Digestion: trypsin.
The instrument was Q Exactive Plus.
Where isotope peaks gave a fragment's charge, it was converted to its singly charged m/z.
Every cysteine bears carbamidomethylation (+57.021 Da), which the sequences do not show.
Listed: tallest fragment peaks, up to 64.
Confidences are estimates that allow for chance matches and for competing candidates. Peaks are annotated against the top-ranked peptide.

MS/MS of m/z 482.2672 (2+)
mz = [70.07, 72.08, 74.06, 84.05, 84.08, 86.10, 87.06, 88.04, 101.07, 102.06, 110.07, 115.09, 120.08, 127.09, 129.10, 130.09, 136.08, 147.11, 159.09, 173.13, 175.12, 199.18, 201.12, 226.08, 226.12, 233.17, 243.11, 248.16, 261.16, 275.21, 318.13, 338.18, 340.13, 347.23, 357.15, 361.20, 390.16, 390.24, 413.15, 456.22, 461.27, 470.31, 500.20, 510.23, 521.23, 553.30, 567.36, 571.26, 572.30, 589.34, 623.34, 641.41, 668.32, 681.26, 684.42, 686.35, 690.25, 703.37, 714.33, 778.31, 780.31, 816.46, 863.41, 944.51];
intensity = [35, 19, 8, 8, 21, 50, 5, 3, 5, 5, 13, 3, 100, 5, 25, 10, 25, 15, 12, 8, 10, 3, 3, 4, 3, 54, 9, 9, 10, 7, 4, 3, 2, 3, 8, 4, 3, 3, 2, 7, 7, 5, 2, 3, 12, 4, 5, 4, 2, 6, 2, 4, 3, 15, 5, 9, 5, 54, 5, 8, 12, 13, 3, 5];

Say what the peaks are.
y1+ 147.11; y2+ 248.16; y3+ 347.23; y4+ 461.27; y5+ 589.34; y6+ 703.37; y7+ 816.46; b2+ 261.16; y1-H2O+ 129.10; y1-NH3+ 130.09; y5-NH3+ 572.30; y6-NH3+ 686.35; a2+ 233.17; VT-CO internal 173.13; VT internal 201.12; NQ internal 243.11; NQN internal 357.15; NQNV internal 456.22; V immonium 72.08; T immonium 74.06; Q-NH3 immonium 84.05; K-NH3 immonium 84.08; L/I immonium 86.10; N immonium 87.06; Q immonium 101.07; F immonium 120.08

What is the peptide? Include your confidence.
FLNQNVTK (99%)

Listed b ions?
b2.